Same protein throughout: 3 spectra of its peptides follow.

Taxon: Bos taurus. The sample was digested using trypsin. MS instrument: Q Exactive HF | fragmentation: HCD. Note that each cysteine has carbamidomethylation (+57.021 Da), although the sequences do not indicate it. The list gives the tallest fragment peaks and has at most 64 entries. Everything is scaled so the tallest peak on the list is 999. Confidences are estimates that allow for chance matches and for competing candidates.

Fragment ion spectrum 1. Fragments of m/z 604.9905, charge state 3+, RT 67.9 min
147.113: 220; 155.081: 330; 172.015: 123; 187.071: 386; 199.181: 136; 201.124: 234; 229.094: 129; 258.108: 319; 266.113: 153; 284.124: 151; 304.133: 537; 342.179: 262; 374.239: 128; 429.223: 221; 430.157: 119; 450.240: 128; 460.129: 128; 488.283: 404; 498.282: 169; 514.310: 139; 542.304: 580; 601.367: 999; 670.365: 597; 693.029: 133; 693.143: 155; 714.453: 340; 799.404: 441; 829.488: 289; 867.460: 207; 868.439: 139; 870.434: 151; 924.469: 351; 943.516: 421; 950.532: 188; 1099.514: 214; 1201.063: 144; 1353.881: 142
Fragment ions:
601.367	y5
670.365	b6
542.304	b5
799.404	b7
943.516	y8
488.283	y4
714.453	y6
258.108	internal QE
829.488	y7
342.179	internal LNN
429.223	b4
147.113	y1
1099.514	b10
870.434	b8
514.310	a5
229.094	internal NN
374.239	y3
430.157	internal EAND
Peptide matches:
* GRNTLQEANDILNNLK	99%

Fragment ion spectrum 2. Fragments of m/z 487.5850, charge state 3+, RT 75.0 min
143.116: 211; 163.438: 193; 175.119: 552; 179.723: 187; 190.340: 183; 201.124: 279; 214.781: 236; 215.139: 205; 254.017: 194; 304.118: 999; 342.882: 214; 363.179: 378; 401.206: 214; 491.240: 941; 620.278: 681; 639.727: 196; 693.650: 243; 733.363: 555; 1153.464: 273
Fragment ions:
491.240	y5
620.278	y6
733.363	y7
175.119	y1
363.179	y3
201.124	b2
401.206	b4
Peptide matches:
* LSAEDLVLEGAGMR	99%

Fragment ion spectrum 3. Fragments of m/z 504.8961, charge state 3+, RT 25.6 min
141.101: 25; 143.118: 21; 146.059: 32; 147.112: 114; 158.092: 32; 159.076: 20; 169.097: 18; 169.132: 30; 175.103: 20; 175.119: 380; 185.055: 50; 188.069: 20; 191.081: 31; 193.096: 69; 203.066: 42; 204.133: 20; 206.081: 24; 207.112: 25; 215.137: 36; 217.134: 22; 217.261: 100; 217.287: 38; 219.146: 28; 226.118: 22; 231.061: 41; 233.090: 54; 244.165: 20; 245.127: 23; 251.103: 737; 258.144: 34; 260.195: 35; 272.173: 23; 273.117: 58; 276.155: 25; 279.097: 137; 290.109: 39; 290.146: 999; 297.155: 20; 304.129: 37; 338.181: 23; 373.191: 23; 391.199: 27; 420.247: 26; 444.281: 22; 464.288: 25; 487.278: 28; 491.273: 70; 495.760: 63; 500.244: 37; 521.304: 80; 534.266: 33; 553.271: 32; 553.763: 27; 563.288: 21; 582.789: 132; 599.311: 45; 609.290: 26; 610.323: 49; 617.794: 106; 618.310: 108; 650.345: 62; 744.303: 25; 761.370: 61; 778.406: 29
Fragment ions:
251.103	a2
279.097	b2
147.112	y1
617.794	y10 2+
491.273	y4
495.760	y8 2+
500.244	internal DLRD
553.271	y9 2+
204.133	y2
Peptide matches:
* DYEDLRDDMRGK	99%

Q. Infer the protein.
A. Laminin subunit gamma-1 (LAMC1, F1MD77).